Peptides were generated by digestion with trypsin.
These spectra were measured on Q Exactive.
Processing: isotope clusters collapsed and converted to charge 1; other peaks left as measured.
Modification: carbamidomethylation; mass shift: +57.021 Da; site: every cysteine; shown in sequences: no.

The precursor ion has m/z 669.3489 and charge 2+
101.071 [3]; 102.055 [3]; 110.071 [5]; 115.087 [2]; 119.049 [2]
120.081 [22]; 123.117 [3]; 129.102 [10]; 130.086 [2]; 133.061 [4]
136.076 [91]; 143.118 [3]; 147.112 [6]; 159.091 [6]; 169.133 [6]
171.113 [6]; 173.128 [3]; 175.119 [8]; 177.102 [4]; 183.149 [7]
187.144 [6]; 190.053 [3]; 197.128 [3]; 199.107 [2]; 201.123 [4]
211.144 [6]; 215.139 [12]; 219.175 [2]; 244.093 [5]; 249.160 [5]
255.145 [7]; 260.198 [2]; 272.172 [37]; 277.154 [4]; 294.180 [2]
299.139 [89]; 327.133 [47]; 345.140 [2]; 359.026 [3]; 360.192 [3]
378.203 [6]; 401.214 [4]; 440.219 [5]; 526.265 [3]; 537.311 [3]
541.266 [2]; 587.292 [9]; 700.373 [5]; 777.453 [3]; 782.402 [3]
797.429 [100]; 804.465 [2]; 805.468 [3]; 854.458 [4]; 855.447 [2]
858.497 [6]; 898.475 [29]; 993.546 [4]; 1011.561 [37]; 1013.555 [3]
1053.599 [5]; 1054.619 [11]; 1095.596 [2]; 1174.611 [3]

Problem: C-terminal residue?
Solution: R, arginine.

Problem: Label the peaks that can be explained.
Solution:
- 175.119: y1
- 272.172: y2
- 401.214: y3
- 587.292: y4
- 700.373: y5
- 797.429: y6
- 898.475: y7
- 1011.561: y8
- 327.133: b2
- 440.219: b3
- 541.266: b4
- 255.145: y2-NH3
- 993.546: y8-H2O
- 299.139: a2
- 171.113: int(TP-CO)
- 183.149: int(PL-CO)
- 187.144: int(LT-CO)
- 197.128: int(LT-H2O)
- 199.107: int(TP)
- 211.144: int(PL)
- 215.139: int(LT)
- 249.160: int(YL-CO)
- 277.154: int(YL)
- 360.192: int(YLT-H2O)
- 378.203: int(YLT)
- 526.265: int(PLWE)
- 102.055: immonium E
- 136.076: immonium Y
- 159.091: immonium W

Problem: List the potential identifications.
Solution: YYLTPLWEPR
Confidence: high

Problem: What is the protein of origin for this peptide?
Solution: Testis-specific protein Y-linked (tspy, Q6PFI8), residues 410 to 419.

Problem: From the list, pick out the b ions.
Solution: b2, b3 and b4.